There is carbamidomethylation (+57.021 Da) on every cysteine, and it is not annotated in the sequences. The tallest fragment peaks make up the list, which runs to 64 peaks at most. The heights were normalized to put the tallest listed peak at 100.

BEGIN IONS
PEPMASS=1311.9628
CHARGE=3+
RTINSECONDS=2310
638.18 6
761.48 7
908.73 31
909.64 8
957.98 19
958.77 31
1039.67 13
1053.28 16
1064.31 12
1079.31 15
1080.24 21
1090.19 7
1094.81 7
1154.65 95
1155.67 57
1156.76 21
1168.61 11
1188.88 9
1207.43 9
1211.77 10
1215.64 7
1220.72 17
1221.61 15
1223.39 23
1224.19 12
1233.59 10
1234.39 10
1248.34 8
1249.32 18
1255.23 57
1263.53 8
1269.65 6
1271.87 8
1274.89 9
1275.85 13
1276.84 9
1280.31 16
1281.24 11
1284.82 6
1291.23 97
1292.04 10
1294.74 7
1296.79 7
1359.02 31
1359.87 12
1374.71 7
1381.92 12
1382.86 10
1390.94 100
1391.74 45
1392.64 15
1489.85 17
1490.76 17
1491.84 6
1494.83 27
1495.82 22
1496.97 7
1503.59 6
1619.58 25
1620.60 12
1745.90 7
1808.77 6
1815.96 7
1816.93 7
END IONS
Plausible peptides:
1. ATPYTYPVPLRDDGNM[+15.9949]PDVPSHPQDPQGPSLEWLK 0.90
Chemical formula: C176H261N45O56S
Theoretical neutral mass: 3932.8680 Da
Error: -0.4 ppm
Intensity explained: 48%
Bonds covered: 11 of 34
Protein's organism: Equus caballus
Residues the ladder does not order: A1-Y6, P7-D12, G14-M16, P17-D18, P20-H22, P23-Q24, P26-Q27, G28-L34
Explained peaks:
1154.65,y10
1269.65,y11
1494.83,y13
1815.96,y16
908.73,y16(2+)
957.98,y17(2+)
1064.31,y19(2+)
1223.39,y22(2+)
1619.58,y29(2+)
1080.24,y29(3+)
1374.71,b12
1489.85,b13
1220.72,b22(2+)
1390.94,b25(2+)
1503.59,b27(2+)
1263.53,b34(3+)
1039.67,y9-H2O
1271.87,y23-H2O(2+)
1211.77,b22-H2O(2+)
1381.92,b25-H2O(2+)
1155.67,y10 M+1
1490.76,b13 M+1
1495.82,y13 M+1
1816.93,y16 M+1

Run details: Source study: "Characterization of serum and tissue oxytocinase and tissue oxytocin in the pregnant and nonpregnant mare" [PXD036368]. This sample is of Equus caballus origin. The study characterizes oxytocinase (LNPEP) and oxytocin (OXT) in mares across reproductive states and tissues. For LC-MS/MS, SDS-PAGE gel bands at the expected molecular weights of LNPEP (about 115-150 kDa) and OXT (about 10-17 kDa) were excised from equine tissue extracts to confirm protein identity. The enzyme used for digestion was trypsin. Instrument = Orbitrap Fusion. Fragment m/z values are accurate only to about 0.5.